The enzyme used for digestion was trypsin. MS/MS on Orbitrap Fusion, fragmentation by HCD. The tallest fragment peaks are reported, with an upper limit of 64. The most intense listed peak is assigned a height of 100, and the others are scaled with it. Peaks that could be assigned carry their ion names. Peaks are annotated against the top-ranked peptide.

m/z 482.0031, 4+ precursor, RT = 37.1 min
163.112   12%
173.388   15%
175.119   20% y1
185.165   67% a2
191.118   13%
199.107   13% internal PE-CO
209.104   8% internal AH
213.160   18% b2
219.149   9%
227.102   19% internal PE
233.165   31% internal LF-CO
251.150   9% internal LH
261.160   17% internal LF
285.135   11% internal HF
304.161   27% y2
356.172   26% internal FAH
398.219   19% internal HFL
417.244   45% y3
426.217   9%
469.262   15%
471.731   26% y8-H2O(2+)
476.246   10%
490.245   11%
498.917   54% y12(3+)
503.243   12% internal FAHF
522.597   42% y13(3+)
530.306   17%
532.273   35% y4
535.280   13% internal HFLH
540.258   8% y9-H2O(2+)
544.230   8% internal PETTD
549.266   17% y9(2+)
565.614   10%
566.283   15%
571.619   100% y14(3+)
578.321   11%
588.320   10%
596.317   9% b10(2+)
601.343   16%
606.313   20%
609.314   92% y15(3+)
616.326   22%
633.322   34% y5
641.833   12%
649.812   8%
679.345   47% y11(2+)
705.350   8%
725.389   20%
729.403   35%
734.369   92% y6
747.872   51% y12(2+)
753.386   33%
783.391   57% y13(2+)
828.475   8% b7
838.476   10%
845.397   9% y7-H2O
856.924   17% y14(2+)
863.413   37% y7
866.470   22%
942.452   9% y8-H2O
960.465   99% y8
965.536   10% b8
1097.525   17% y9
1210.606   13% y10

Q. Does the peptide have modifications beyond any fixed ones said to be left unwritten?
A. The answer is no.

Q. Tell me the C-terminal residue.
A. Arginine, written R.

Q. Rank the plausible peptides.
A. VLFAHFLHPETTDLER (near certain)

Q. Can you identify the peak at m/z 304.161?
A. m/z 304.161 is identified as y2, representing the last 2 residues (ER), charge 1+.

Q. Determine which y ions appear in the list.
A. y1, y2, y3, y4, y5, y6, y7, y8, y9, y10, y11, y12, y13, y14 and y15.

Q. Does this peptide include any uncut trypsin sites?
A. Zero.

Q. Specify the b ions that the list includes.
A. b2, b7, b8 and b10.